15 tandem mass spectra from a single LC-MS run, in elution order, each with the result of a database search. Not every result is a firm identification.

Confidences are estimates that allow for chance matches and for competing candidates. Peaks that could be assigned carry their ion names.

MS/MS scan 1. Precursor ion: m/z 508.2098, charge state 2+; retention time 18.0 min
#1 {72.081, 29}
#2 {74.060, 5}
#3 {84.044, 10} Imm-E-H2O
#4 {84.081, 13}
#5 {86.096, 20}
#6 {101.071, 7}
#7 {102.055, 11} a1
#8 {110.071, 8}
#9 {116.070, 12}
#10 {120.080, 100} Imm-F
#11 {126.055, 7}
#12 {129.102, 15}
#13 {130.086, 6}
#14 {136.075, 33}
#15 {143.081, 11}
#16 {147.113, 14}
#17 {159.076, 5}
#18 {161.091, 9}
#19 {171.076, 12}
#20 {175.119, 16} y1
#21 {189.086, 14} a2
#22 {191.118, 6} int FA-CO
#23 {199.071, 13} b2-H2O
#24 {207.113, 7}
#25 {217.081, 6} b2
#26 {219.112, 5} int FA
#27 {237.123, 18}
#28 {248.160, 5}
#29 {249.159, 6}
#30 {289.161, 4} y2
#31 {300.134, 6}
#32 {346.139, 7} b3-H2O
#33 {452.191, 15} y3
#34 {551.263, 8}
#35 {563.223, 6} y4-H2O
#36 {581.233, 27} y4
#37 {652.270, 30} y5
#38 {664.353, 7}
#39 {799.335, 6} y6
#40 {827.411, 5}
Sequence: ESFAEM[Dioxidation]NR
Estimated confidence: 90%
Elemental formula: C40H62N12O17S | Error: -2.6 ppm | Matched intensity: 51% | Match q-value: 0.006 | Protein match: Cytochrome c oxidase subunit 4 isoform 1, mitochondrial (COX4I1, P13073) | Protein's organism: Homo sapiens

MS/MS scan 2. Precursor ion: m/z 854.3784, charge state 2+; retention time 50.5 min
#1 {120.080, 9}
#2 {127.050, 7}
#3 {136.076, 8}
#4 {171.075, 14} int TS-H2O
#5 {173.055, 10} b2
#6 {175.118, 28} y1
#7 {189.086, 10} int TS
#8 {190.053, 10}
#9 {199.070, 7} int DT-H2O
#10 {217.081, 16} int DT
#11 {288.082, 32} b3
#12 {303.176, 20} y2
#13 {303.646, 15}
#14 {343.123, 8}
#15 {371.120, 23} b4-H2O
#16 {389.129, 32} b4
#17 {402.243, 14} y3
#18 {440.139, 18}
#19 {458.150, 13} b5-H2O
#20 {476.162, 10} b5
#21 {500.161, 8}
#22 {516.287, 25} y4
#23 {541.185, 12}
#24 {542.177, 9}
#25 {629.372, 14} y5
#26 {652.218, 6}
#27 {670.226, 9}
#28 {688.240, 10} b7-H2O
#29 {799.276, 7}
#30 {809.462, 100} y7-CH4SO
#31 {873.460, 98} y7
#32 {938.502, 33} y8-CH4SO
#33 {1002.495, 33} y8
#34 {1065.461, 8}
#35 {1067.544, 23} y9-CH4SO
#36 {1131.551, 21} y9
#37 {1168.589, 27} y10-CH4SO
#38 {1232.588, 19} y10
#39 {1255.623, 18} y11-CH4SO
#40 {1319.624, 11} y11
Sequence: N[Deamidated]GDTSTEEPM[Oxidation]LNVQR
Estimated confidence: 95%
Elemental formula: C67H110N20O30S | Error: +0.3 ppm | Matched intensity: 83% | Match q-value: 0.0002 | Protein match: Small ribosomal subunit protein mS34 (MRPS34, P82930) | Protein's organism: Homo sapiens

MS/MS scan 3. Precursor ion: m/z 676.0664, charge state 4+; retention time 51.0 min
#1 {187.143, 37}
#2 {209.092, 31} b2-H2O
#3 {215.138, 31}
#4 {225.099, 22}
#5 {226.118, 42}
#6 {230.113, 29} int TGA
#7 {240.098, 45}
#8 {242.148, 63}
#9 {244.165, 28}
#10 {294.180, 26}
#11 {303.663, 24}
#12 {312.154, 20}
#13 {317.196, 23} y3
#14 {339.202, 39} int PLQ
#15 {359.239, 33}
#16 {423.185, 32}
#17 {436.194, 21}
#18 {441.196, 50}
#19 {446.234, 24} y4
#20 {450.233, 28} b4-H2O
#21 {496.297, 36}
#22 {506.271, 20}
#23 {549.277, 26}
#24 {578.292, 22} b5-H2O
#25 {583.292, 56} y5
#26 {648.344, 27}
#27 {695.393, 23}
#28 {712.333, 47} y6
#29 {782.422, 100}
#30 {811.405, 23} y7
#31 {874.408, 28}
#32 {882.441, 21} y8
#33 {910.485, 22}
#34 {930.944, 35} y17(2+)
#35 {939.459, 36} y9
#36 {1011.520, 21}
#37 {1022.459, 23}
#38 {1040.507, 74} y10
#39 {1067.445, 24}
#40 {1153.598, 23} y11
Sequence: EPLQQEDPQEESHLTGAVEHEAAR isolated at M+1
Estimated confidence: 90%
Elemental formula: C112H174N34O44 | Matched intensity: 38% | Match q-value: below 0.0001 | Protein match: Protein moonraker (KIAA0753, Q2KHM9) | Protein's organism: Homo sapiens

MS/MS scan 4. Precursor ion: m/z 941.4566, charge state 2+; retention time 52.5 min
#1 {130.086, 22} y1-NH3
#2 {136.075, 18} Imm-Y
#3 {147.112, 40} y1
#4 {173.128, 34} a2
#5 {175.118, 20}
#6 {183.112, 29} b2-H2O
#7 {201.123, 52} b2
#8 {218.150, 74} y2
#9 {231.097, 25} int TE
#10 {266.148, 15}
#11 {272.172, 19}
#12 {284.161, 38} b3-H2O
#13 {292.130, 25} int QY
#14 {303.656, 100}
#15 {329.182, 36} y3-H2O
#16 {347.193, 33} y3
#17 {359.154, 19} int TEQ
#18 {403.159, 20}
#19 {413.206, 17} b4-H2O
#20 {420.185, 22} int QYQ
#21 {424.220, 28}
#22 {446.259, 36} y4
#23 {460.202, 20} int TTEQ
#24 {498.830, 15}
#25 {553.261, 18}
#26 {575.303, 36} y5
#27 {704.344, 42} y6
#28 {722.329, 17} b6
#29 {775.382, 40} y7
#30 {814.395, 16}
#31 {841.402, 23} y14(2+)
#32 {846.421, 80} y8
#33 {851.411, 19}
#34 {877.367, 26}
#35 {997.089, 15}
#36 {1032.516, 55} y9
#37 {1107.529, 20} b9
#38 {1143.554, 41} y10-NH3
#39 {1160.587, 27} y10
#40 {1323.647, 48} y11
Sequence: VTTEQYQK[Carboxymethyl]AAEEVEAK
Estimated confidence: 75%

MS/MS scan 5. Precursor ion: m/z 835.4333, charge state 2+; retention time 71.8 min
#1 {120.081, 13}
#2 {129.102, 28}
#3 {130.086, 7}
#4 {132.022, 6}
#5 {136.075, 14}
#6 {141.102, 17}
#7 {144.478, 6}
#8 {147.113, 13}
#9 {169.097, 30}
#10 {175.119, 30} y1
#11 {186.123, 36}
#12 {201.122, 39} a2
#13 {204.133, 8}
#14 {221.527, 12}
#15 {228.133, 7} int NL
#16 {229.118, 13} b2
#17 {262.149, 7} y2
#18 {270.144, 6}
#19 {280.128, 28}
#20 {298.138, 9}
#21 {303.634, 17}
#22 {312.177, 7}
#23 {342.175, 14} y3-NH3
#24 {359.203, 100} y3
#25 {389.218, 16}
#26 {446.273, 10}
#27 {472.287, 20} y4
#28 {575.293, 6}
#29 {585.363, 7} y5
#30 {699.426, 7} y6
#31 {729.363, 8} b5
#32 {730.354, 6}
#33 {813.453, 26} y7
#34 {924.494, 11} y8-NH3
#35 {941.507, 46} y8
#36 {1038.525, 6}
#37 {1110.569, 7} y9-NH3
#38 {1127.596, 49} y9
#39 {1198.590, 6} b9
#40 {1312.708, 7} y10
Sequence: DLEK[Carbamidomethyl]WQNNLLPSR
Estimated confidence: 75%

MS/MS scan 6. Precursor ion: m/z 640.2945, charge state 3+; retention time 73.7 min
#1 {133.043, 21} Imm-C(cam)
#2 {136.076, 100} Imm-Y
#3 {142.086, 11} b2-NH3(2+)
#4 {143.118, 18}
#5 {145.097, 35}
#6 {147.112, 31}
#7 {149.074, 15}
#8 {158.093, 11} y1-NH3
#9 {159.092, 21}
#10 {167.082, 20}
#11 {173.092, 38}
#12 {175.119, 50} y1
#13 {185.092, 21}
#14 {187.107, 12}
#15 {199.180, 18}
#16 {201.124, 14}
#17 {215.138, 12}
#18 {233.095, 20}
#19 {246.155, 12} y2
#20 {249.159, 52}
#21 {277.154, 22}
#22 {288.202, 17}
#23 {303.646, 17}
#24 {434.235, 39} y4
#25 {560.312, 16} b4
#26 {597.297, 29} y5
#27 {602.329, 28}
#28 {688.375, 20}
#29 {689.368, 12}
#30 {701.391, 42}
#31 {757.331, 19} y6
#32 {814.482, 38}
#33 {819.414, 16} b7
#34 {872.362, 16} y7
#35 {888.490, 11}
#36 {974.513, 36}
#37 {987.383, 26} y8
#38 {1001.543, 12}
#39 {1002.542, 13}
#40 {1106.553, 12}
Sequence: K[Carboxymethyl]LLM[Oxidation]MAGIDDC[Carbamidomethyl]YTSAR
Estimated confidence: 65%
Other contenders: K[Carboxymethyl]LLMM[Oxidation]AGIDDC[Carbamidomethyl]YTSAR - 5%

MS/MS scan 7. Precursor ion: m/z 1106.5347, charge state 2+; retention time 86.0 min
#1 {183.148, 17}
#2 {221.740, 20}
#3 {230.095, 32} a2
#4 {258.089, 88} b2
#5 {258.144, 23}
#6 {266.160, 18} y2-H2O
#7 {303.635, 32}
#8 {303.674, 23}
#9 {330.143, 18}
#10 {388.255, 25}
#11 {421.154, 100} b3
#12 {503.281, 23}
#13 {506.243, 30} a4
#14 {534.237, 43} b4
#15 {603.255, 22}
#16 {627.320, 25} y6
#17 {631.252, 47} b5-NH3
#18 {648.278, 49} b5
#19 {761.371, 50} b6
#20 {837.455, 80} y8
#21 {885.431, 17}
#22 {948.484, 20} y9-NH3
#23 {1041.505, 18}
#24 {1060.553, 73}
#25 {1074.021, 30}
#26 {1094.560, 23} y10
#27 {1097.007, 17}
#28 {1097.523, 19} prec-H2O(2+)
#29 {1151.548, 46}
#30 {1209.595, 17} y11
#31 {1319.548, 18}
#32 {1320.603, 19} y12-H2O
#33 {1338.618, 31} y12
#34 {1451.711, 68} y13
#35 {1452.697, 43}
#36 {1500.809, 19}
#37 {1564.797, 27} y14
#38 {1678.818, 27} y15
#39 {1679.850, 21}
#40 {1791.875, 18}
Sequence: PC[Carbamidomethyl]YLNILEDEQPLNSAAHK
Estimated confidence: 99%
Elemental formula: C96H150N26O32S | Error: -3.7 ppm | Matched intensity: 61% | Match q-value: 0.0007 | Protein match: Pericentriolar material 1 protein (PCM1, Q15154) | Protein's organism: Homo sapiens

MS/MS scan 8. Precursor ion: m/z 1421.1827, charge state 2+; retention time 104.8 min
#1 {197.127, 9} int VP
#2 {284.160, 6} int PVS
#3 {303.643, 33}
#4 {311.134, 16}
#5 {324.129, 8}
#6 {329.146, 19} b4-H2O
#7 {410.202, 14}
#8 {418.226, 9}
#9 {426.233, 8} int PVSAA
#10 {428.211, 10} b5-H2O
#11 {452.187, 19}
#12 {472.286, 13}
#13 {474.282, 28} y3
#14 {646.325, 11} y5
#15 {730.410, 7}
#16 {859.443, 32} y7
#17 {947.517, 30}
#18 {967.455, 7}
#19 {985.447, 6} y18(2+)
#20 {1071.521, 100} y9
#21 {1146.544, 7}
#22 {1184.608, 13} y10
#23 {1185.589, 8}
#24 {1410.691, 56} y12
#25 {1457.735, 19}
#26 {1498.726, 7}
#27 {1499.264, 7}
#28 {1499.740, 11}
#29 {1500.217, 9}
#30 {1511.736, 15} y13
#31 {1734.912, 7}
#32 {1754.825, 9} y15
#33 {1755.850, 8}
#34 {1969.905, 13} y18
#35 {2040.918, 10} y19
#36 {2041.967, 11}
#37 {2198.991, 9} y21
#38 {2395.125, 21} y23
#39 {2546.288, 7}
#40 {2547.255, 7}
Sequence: ASSTVPVSAAGSANETPEIPDNVGDWLR isolated at M+1
Estimated confidence: 90%
Elemental formula: C121H190N34O45 | Matched intensity: 59% | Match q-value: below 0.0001 | Protein match: Mitochondrial import receptor subunit TOM6 homolog (TOMM6, Q96B49) | Protein's organism: Homo sapiens

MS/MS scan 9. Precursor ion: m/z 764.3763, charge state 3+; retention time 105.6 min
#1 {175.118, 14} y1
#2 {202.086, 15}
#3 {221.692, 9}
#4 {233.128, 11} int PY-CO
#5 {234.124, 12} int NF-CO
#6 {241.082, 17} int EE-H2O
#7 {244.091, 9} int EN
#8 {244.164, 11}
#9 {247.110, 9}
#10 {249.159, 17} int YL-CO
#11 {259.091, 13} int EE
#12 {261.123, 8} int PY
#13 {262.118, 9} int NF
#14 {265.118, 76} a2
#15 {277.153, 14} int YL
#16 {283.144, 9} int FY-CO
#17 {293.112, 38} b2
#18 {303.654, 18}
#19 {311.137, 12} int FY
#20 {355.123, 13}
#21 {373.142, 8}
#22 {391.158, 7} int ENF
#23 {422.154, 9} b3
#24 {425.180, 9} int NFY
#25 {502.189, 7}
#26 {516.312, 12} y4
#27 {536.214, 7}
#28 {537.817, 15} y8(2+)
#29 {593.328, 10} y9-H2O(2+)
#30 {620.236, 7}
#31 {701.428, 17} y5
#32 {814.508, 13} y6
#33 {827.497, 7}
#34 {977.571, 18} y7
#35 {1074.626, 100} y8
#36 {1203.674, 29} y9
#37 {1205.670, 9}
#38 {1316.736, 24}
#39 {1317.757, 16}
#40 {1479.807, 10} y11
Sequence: YEEENFYLEPYLK[Carbamidomethyl]EVIR
Estimated confidence: 90%
Elemental formula: C107H155N23O33 | Error: -3.8 ppm | Matched intensity: 76% | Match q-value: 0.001 | Protein match: Cytochrome b-c1 complex subunit 7 (UQCRB, P14927) | Protein's organism: Homo sapiens

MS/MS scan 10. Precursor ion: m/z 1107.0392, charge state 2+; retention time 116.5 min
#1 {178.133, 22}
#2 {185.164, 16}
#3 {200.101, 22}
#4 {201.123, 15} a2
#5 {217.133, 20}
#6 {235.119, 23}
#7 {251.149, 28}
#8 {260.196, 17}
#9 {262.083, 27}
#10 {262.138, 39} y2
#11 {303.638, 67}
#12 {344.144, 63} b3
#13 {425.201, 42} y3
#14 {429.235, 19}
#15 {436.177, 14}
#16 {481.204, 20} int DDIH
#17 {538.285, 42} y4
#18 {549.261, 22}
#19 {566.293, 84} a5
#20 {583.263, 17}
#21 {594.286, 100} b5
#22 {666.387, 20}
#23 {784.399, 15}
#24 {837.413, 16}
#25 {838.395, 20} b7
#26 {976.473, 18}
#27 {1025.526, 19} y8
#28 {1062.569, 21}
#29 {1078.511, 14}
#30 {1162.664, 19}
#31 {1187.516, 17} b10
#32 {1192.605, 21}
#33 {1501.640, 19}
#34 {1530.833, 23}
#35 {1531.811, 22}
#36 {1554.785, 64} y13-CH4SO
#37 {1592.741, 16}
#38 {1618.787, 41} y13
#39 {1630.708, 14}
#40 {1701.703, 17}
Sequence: LDDIHPFYADLM[Oxidation]NILYDK isolated at M+1
Estimated confidence: 90%
Elemental formula: C102H150N22O31S | Matched intensity: 50% | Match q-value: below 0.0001 | Protein match: GTP-binding protein 4 (GTPBP4, Q9BZE4) | Protein's organism: Homo sapiens

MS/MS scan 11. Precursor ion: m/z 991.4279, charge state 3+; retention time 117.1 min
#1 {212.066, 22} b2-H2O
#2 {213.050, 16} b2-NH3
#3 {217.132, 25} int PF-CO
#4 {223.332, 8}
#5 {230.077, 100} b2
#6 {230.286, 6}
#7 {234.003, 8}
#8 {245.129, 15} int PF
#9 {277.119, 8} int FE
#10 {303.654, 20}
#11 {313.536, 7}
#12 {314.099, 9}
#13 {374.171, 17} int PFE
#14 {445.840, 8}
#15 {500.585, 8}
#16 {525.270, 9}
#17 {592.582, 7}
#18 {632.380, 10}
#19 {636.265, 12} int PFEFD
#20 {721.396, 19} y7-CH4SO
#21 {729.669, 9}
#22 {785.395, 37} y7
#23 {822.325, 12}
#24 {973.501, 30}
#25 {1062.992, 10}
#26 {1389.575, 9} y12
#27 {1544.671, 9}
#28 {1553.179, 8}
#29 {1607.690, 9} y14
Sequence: DNIPFEFDADSLAFDMENDPVM[Oxidation]GTHK isolated at M+1
Estimated confidence: 60%

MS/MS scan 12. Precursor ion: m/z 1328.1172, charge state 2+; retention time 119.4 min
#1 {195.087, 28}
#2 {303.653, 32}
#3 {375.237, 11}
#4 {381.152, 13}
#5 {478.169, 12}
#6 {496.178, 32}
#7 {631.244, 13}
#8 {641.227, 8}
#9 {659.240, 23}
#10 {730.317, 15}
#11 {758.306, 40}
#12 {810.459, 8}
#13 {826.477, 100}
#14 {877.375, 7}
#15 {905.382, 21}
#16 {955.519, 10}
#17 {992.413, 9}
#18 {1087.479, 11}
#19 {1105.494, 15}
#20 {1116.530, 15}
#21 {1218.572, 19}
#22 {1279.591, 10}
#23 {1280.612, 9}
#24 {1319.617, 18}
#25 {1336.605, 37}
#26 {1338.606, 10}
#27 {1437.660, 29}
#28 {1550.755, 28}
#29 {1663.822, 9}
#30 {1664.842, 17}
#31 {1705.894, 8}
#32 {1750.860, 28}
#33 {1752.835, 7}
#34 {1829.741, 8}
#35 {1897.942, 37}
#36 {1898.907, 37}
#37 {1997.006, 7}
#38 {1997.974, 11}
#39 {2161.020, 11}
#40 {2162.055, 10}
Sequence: not identified

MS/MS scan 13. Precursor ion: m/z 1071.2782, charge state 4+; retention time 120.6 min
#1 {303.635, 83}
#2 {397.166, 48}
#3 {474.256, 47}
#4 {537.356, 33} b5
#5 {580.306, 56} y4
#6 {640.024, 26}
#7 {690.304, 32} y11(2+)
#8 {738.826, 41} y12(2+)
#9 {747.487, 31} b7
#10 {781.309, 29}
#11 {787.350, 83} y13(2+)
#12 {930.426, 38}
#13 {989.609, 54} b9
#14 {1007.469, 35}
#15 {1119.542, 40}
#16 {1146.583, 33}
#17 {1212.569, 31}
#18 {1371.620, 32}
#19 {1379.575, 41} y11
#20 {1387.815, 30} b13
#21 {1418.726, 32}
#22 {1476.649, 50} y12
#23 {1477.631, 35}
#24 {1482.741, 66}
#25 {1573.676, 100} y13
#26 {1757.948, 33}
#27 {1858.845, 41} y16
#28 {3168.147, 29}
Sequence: RPAVLPLLELVGESGNNTSTDGSLPSTPPPAEEEEDELYR isolated at M+3
Estimated confidence: 55%

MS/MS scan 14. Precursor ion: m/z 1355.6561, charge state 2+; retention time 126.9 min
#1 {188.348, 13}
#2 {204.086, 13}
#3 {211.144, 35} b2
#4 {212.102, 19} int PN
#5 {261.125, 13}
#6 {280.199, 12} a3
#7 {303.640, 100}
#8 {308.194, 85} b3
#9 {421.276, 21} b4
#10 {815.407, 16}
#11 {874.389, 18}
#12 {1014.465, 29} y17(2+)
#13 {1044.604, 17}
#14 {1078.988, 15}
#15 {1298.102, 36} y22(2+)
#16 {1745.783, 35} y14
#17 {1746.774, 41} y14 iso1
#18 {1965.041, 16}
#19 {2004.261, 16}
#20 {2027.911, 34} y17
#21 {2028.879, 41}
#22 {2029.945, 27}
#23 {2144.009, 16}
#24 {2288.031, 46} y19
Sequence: LPPIPYPNAPC[Carbamidomethyl]FNNVAEYESFLR isolated at M+2
Estimated confidence: 90%
Elemental formula: C126H182N30O35S | Matched intensity: 55% | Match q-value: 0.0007 | Protein match: U7 snRNA-associated Sm-like protein LSm11 (LSM11, P83369) | Protein's organism: Homo sapiens

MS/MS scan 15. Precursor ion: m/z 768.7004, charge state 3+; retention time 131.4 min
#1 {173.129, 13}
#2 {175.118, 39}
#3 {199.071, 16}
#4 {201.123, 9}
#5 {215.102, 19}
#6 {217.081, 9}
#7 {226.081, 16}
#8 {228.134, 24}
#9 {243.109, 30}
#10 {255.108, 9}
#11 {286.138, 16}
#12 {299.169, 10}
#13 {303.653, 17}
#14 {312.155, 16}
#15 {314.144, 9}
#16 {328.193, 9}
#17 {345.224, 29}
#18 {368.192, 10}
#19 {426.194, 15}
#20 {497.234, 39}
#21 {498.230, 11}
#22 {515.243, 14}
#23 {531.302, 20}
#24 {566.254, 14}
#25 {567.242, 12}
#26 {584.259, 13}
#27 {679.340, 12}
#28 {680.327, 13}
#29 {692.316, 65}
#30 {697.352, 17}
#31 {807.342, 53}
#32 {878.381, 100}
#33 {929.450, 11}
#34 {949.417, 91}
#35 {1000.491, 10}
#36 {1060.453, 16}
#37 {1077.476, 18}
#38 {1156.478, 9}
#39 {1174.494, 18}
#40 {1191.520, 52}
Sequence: not identified

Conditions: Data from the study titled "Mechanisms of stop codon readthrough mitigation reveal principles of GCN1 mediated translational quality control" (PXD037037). Species in the dataset: Caenorhabditis elegans and Homo sapiens. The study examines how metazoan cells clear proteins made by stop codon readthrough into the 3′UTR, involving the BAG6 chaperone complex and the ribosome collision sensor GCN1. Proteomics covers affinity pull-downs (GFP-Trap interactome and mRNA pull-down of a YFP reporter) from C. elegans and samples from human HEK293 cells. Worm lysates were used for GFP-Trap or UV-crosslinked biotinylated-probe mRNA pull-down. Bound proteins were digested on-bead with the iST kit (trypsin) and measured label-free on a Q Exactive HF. The protease here was trypsin. Instrument: Q Exactive HF; fragmentation: HCD.